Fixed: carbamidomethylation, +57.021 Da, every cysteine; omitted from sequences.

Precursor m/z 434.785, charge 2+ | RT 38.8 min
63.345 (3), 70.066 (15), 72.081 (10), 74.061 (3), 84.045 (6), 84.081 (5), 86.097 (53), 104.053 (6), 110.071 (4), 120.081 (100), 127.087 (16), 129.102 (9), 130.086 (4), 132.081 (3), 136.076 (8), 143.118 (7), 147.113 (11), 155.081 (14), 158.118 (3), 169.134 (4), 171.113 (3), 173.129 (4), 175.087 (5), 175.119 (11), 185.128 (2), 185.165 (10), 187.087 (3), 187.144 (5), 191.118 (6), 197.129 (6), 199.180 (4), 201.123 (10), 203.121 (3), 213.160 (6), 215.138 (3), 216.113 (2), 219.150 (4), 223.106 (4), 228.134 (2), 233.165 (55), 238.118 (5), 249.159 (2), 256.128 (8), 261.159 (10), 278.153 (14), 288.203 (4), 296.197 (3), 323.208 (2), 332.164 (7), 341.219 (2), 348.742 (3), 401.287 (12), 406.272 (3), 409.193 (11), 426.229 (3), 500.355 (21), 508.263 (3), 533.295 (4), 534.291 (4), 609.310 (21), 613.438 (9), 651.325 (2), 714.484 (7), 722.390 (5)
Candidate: GPTLVILR
Est. probability: 0.99
Mods: none
Theoretical neutral mass: 867.5542 Da
Explained intensity: 33%
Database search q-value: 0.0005
Taxon: Psylliodes chrysocephalus
Neutral mass: 867.555 Da
Residues the ladder does not order: none
Annotation: 70.066: immonium P, 72.081: immonium V, 74.061: immonium T, 86.097: immonium L/I, 127.087: a_2, 155.081: b_2, 175.119: y_1, 228.134: a_3, 238.118: b_3-H2O, 256.128: b_3, 288.203: y_2, 348.742: y_6-H2O 2+, 401.287: y_3, 406.272: y_7 2+, 500.355: y_4, 613.438: y_5, 714.484: y_6

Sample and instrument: The sample derives from Psylliodes chrysocephalus. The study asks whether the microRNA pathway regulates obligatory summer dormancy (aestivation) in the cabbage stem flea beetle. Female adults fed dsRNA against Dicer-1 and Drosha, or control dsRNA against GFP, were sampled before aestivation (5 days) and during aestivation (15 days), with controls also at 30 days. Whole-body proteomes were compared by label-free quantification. The sample: material: whole body, adult females (pool of 4). Proteins were subjected to digestion with trypsin. Instrument and fragmentation method: Q Exactive, HCD.